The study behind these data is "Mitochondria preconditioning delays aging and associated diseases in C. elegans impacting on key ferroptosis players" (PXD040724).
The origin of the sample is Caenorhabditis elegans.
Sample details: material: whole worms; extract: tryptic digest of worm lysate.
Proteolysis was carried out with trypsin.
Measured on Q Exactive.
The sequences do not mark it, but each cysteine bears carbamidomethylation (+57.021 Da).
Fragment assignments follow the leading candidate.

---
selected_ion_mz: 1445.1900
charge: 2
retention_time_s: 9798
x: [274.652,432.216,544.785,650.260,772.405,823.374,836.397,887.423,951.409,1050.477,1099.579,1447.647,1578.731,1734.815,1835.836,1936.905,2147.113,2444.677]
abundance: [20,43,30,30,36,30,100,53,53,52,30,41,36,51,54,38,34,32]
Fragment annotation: y7 836.397, y16 1835.836, y8 951.409, y8-64 887.423, y9 1050.477, y15 1734.815, y3 432.216, y17 1936.905, y13 1578.731, b8-17 823.374
Rank 1: SVAYNTGFLTTGVDNWLVDGTM(ox)VQER
Certainty: 0.90
Modified residues: oxidation on M22 | Elemental formula: C126H193N33O43S | Monoisotopic mass: 2888.3651 Da | Precursor mass error: +0.1 ppm | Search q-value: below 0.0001 | Precursor neutral mass: 2888.365 Da